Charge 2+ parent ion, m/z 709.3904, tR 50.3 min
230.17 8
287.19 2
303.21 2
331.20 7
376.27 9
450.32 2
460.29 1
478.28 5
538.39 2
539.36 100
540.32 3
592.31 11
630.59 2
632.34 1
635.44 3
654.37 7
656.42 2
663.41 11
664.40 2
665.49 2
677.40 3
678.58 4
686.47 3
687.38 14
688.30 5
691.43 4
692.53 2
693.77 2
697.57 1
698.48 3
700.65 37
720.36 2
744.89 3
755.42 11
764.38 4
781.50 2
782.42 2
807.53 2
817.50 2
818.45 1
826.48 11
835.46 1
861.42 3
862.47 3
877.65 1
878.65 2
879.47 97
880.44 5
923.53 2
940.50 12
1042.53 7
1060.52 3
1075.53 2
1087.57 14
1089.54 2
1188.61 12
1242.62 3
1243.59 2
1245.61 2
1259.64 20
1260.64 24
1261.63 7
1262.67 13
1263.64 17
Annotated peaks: y1 (376.27) | y2 (539.36) | y3 (654.37) | y4 (755.42) | y5 (826.48) | y6 (940.50) | y7 (1087.57) | b1 (331.20) | b2 (478.28) | b3 (592.31) | b4 (663.41) | b5 (764.38) | b6 (879.47) | b7 (1042.53) | y6-NH3 (923.53) | b2-H2O (460.29) | b6-H2O (861.42) | a1 (303.21) | a2 (450.32) | a4 (635.44) | precursor-H2O 2+ (700.65) | y2 13C (540.32) | b4 13C (664.40) | b6 13C (880.44)
Proposed peptide: [TMT6plex]-TFNATDYK[TMT6plex]
Estimated confidence: near certain
PTMs: a TMT 6/10/11-plex tag on the N-terminus and a TMT 6/10/11-plex tag on K8 | Theoretical neutral mass: 1416.7655 Da | Explained intensity: 66% | Bond coverage: 7 of 7 | Precursor neutral mass: 1416.766 Da | Order not shown by the fragments: none

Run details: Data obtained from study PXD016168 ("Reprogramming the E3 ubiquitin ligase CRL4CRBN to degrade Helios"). This one is from Homo sapiens. Recorded for this sample: run type: fraction series; strain: Jurkat; material: cells; health: T-cell acute lymphoblastic leukemia cell line; time: 4 hours; tmt channels: vehicle (DMSO) x3, ALV1 1 µM, ALV2 1 µM; fraction: 3. Protease used: trypsin. The instrument was Orbitrap Fusion Lumos, and the fragmentation method was CID. Fragment tolerance: 0.5 m/z.